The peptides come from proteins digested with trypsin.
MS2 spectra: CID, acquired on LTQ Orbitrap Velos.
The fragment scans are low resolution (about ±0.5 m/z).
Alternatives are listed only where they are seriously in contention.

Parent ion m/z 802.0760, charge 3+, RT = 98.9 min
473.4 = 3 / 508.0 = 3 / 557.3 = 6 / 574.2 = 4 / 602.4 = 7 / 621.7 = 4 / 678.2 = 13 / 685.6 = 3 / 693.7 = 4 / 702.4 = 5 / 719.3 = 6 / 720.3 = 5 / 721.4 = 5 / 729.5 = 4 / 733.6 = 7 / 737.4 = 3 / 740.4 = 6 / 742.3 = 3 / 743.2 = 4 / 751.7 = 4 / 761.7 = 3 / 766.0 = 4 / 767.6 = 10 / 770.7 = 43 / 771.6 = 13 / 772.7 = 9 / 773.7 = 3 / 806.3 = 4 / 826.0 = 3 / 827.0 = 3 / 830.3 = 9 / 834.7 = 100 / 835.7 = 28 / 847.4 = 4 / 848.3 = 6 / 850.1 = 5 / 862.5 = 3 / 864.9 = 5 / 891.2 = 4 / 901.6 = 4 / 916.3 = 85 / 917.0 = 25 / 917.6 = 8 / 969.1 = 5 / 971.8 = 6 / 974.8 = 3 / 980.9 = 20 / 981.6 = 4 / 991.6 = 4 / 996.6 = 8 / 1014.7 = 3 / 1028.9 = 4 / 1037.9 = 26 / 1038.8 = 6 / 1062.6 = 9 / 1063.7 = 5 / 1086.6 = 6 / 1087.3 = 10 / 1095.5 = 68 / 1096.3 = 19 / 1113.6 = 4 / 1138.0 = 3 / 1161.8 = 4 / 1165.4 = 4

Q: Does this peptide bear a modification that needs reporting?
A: No, none.

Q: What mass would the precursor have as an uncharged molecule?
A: The m/z less the proton mass (1.00728), all multiplied by 3, is 2403.206 Da.

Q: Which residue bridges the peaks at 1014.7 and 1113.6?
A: The peaks are 98.9 apart, matching valine (V) with residue mass 99.1.

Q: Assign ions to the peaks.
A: 473.4 [y4], 602.4 [y5 +E], 901.6 [y8 +EGL], 1014.7 [y9 +L], 1113.6 [y10 +V], 678.2 [y12²⁺ +IQ], 770.7 [y14²⁺ +GQ], 834.7 [y16²⁺ +GA], 916.3 [y17²⁺ +Y], 980.9 [y18²⁺ +E], 1037.9 [y19²⁺ +N], 1095.5 [y20²⁺ +D], 574.2 [b5], 996.6 [y9-H2O], 719.3 [b6-H2O]

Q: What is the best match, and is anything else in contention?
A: SQDNEYGAGQIQVLEGLEAVRK
Probability: 0.99

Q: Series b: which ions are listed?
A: b5.

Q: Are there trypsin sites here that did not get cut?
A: 1, after R21.

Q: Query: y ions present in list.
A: y4, y5, y8, y9, y10, y12, y14, y16, y17, y18, y19 and y20.

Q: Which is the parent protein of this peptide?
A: DNA gyrase subunit B (gyrB, D4GZ01), residues 2 to 23.